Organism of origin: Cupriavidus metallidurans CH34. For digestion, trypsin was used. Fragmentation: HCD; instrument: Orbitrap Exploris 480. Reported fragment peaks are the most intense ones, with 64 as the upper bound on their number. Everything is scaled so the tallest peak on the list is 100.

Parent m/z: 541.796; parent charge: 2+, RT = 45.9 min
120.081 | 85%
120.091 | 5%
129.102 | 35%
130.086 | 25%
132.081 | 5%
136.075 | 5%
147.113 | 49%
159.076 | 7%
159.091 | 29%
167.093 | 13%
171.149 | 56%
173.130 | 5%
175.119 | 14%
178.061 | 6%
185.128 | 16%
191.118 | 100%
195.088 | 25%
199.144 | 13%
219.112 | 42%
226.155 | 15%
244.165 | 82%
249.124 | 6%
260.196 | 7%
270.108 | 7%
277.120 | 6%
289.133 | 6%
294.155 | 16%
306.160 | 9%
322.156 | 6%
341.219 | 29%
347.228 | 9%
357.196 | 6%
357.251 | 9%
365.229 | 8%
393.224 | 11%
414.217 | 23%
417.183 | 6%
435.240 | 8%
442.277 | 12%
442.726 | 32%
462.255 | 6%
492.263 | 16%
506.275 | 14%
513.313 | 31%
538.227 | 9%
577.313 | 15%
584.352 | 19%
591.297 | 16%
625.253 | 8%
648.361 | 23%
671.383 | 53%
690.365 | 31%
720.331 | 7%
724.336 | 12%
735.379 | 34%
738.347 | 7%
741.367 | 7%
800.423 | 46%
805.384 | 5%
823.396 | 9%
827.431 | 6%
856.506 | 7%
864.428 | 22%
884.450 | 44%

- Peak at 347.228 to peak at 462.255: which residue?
  The distance between the peaks is 115.027, which fits the residue mass of aspartate (D), 115.027.

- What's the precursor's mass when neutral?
  M = (m/z − 1.00728) × 2 = 1081.577 Da.

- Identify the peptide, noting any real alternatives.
  VVGHVEDSIK, probability 99%

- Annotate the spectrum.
  129.102 [y1-H2O]; 130.086 [y1-NH3]; 147.113 [y1]; 171.149 [a2]; 199.144 [b2]; 260.196 [y2]; 294.155 [internal VGH]; 347.228 [y3]; 365.229 [a4]; 393.224 [b4]; 414.217 [y7^2]; 442.726 [y8^2]; 462.255 [y4]; 492.263 [y9^2]; 591.297 [y5]; 690.365 [y6]; 805.384 [b8-H2O]; 823.396 [b8]; 827.431 [y7]; 884.450 [y8]